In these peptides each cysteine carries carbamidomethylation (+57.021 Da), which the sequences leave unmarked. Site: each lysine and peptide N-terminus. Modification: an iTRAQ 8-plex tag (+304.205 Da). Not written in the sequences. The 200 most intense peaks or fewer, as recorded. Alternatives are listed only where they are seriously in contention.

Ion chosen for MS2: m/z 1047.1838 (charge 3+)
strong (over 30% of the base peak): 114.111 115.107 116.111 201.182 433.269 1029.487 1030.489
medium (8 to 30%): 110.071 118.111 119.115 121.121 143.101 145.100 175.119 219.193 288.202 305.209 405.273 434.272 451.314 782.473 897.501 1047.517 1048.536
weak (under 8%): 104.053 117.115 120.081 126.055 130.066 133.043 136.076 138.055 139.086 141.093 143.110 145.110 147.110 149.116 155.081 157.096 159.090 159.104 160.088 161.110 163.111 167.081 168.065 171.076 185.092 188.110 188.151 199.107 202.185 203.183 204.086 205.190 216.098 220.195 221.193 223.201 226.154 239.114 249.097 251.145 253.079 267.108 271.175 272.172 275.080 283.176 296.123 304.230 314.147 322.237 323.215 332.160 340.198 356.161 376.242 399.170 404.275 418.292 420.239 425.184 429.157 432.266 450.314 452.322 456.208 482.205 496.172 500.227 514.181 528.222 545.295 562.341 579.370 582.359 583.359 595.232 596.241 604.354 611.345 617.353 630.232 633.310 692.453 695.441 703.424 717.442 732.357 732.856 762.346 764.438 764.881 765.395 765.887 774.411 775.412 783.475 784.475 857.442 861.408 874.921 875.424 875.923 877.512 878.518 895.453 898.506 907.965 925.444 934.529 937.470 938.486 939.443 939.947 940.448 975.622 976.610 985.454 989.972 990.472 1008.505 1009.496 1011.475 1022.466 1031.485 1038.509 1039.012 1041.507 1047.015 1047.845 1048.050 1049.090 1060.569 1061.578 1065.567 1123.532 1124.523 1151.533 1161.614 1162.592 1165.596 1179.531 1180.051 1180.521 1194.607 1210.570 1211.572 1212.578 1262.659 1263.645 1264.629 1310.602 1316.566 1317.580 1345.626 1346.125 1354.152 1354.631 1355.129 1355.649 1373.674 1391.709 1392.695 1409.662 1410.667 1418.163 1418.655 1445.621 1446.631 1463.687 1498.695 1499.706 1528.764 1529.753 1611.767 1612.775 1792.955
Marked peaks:
y1 +K: 451.314
y2 +M: 582.359
y3 +I: 695.441
y4 +S: 782.473
y21^2: 1354.152
b1 +Q: 433.269
b3 +PS: 617.353
b5 +FL: 877.512
b6 +G: 934.529
b7 +M: 1065.567
b8 +E: 1194.607
b9 +C: 1354.631
b11 +SG: 1498.695
b12 +L: 1611.767
y15-NH3^2: 1029.487
y17-NH3^2: 1123.532
y18-NH3^2: 1180.051
y21-NH3^2: 1345.626
b16-H2O^2: 1038.509
a1: 405.273
p-NH3^3: 1041.507
int PS-CO: 157.096
int PS-H2O: 167.081
int PS: 185.092
int PSF-H2O: 314.147
int PSF: 332.160
immonium M: 104.053
immonium H: 110.071
immonium C(cam): 133.043
immonium Y: 136.076
reporter ion: 114.111
reporter ion: 115.107
reporter ion: 116.111
reporter ion: 117.115
reporter ion: 118.111
reporter ion: 119.115
reporter ion: 121.121
b1+i: 434.272
y1+i: 452.322
y2+i: 583.359
y4+i: 783.475
y4+2i: 784.475
b5+i: 878.518
b16-H2O^2+i: 1039.012
y21-NH3^2+i: 1346.125
b11+i: 1499.706
b12+i: 1612.775
Suggested sequence: QPSFLGMECSGLH[+15.9949]ETVYTSIMK (probable)
Elemental formula: C123[13C]14H219N33[15N]2O42S3; Calculated monoisotopic mass: 3138.5649 Da; Precursor mass error: -11.3 ppm; Share of listed intensity explained: 49%; From protein: Beta-actin (C7M84_012581, A0A3R7MT76); Position in protein: 264-285; Protein's organism: Penaeus vannamei

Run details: Organism(s): Penaeus vannamei. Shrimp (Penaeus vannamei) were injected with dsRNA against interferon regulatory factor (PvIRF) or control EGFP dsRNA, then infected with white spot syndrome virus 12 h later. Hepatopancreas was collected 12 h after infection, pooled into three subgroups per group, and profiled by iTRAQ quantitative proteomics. Proteins were proteolysed with trypsin. The instrument was Q Exactive HF.